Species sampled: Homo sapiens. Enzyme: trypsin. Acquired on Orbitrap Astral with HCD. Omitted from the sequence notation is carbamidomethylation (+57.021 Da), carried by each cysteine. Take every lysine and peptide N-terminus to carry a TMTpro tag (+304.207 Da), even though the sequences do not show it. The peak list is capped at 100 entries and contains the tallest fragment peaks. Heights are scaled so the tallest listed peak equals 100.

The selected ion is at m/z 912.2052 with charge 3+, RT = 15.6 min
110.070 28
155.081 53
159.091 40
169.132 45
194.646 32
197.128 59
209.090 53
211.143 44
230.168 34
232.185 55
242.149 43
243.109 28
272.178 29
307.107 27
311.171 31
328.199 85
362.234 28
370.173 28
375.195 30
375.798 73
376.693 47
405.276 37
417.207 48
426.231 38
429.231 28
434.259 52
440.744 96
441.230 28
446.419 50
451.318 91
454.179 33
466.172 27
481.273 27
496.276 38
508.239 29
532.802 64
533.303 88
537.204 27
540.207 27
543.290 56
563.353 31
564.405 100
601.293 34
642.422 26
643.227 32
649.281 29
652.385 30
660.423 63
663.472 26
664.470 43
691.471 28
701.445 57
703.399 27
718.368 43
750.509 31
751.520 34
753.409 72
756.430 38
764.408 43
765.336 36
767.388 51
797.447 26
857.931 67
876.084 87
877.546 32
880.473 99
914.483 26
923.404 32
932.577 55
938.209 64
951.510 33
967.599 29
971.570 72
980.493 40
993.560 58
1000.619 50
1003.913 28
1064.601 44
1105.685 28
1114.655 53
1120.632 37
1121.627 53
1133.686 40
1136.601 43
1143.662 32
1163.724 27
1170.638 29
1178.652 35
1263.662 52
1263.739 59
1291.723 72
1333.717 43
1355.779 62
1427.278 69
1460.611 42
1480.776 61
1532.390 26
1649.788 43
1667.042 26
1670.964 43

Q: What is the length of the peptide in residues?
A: Its length is 20 residues.

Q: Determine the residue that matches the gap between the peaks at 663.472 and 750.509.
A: Spacing 87.037 -> serine (S), residue mass 87.032.

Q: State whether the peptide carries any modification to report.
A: Yes, as follows: oxidation on M1.

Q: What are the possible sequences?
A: M[+15.9949]ISDLIAGGIQPLQNLSVLK
Est. probability: 99%
Other candidates: none close

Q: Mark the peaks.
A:
ion	m/z
y1	451.318
y2	564.405
y3	663.472
b4-CH4SO	703.399
y4	750.509
b4	767.388
b5	880.473
b6	993.560
b7	1064.601
y7	1105.685
b8	1121.627
y19-NH3(2+)	1133.686
b9	1178.652
b10	1291.723
b11-CH4SO	1355.779

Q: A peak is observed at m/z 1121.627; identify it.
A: m/z 1121.627 corresponds to b8, i.e. the first 8 residues (MISDLIAG), charge 1+.

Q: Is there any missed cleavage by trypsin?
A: There are none.

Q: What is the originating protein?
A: Maleylacetoacetate isomerase (GSTZ1, O43708), residues 101 to 120.